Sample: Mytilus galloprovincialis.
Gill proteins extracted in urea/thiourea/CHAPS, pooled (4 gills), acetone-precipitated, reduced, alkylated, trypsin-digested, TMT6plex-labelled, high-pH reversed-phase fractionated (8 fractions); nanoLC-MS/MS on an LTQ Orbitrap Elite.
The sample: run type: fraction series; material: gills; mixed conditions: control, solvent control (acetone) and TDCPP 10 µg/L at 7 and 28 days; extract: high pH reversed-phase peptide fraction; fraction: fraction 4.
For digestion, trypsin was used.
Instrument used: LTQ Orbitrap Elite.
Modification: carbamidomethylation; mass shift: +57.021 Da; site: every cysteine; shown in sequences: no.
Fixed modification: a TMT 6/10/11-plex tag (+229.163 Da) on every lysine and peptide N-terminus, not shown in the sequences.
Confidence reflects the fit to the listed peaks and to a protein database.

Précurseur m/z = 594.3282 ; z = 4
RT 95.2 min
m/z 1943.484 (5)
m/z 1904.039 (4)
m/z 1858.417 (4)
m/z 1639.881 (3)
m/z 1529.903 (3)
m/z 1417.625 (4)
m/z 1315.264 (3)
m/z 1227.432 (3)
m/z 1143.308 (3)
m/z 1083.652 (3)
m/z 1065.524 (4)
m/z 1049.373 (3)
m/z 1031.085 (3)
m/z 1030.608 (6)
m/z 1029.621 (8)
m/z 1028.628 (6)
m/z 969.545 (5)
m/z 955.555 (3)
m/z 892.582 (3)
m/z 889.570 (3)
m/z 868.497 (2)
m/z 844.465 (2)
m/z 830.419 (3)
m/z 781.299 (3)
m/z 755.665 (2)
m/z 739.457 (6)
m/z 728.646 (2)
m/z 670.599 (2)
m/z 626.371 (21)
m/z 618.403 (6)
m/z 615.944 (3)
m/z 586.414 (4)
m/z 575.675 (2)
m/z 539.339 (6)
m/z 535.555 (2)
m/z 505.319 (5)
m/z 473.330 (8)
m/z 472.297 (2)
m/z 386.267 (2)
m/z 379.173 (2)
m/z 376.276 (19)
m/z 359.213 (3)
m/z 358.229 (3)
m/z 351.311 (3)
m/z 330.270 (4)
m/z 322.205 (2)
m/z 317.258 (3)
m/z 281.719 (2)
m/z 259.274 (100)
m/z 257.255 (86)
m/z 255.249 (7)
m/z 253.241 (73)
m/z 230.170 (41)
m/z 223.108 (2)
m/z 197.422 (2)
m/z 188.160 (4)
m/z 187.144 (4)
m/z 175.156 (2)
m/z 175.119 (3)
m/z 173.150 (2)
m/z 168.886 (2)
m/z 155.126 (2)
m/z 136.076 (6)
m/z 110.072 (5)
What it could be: {"VRDDDSMKTEISYK": "90%"}
PTMs: only the fixed ones | Elemental formula: C94[13C]12H175N22[15N]3O33S | Precursor mass error: +0.8 ppm | Backbone bonds with an ion: 7 of 13 | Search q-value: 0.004 | From protein: CD80-like immunoglobulin C2-set domain-containing protein (MGAL_10B046992, A0A8B6GVE1) | Position in protein: 237-250 | Species: Mytilus galloprovincialis | Measured neutral mass: 2373.284 Da | Residues the ladder does not order: V1-D5, S6-K8
Ions assigned: y1+ 376.276 | y2+ 539.339 | y3+ 626.371 | y4+ 739.457 | y5+ 868.497 | y6+ 969.545 | b5+ 830.419 | imm Y 136.076 | whole tag 230.170